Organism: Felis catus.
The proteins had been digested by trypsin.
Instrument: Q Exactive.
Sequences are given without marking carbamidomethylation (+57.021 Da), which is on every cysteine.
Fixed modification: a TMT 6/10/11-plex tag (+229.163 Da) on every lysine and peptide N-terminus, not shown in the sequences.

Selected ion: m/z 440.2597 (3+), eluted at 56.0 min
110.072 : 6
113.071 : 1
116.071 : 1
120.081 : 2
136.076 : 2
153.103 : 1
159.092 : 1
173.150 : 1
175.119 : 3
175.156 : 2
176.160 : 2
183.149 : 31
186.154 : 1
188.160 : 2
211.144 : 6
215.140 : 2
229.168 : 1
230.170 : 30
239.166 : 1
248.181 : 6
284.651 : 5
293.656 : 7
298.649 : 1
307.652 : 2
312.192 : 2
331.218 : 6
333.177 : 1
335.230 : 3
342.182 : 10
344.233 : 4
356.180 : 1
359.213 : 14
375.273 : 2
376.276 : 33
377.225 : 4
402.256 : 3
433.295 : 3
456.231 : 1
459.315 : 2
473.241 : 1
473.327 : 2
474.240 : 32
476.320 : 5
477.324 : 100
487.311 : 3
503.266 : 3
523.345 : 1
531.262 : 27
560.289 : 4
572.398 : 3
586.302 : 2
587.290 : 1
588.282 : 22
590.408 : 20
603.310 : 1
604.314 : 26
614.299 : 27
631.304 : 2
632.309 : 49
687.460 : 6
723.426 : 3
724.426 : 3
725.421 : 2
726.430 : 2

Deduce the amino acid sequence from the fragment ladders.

The precursor, m/z 440.2597 with charge state 3+, has neutral mass 1317.757 Da.

In the y series, reading runs from the C-terminus and begins at water plus a proton (19.018):
y1 376.276: +357.258 = K(+229.16)
y2 477.324: +101.048 = T
y3 590.408: +113.084 = L/I
y4 687.460: +97.052 = P
The gap from the last y ion to the whole peptide (MH+) is 631.30, which corresponds to an unread stretch

b ions, from the N-terminus, starting at a proton (1.007):
b1 359.213: +358.206 = E with the terminal +229.16
b2 474.240: +115.027 = D
b3 531.262: +57.022 = G
b4 632.309: +101.047 = T

Matched to EDGTPITK, 1317.755 Da calc. The masses do not tell L from I, so that choice is not read from the ladders.

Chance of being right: 99%
Explained peaks:
- internal-PI-CO, 183.149
- internal-PI, 211.144
- internal-IT, 215.140
- tag ion, 230.170
- y2 2+, 239.166
- internal-TPI, 312.192
- a1, 331.218
- y4-H2O 2+, 335.230
- y4 2+, 344.233
- b1, 359.213
- y1, 376.276
- b2-H2O, 456.231
- y2-H2O, 459.315
- b2, 474.240
- y2, 477.324
- a3, 503.266
- b3, 531.262
- y3-H2O, 572.398
- y3, 590.408
- a4, 604.314
- b4-H2O, 614.299
- b4, 632.309
- y4, 687.460